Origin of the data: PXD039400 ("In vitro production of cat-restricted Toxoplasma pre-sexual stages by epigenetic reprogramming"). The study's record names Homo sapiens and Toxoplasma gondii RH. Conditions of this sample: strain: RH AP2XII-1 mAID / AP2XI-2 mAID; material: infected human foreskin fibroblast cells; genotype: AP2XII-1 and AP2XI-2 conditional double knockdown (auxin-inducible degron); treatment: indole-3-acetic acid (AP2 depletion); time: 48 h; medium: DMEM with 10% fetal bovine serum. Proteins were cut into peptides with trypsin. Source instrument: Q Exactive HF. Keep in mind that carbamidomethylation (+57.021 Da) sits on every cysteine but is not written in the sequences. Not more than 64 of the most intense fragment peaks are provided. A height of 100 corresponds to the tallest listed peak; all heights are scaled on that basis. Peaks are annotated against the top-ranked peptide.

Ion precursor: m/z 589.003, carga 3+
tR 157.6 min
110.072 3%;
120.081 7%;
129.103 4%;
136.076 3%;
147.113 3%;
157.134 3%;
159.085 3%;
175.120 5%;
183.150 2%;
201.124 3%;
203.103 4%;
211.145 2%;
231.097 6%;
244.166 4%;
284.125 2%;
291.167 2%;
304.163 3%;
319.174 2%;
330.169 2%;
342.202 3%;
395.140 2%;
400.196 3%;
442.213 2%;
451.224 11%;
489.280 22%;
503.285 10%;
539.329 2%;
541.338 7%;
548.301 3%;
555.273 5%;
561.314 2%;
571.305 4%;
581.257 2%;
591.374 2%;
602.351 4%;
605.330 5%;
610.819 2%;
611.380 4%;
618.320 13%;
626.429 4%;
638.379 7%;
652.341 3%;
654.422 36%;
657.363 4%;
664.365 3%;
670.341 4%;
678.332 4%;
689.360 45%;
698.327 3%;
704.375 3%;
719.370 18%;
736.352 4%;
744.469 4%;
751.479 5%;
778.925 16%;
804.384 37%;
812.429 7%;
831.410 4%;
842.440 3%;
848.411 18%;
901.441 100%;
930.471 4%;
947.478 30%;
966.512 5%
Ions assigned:
m/z 901.441: y9+
m/z 689.360: y7+
m/z 804.384: y8+
m/z 654.422: b6+
m/z 489.280: y5+
m/z 618.320: y6+
m/z 451.224: y9++
m/z 541.338: b5+
m/z 175.120: y1+
m/z 751.479: b7+
m/z 626.429: a6+
m/z 342.202: internal EVL
m/z 201.124: internal LS
m/z 284.125: internal PDA
m/z 183.150: internal LP-CO
m/z 319.174: y3+
m/z 211.145: internal LP
Proposed peptide: AKEVLLPLPDAEGLSGR (99%)
Elemental formula: C78H133N21O25
Monoisotopic mass: 1763.9781 Da
Share of listed intensity explained: 55%
Bonds covered: 10 of 16
Protein's organism: Toxoplasma gondii
Precursor neutral mass: 1763.987 Da
Stretches of unproven order: A1-L5, G13-L14, S15-G16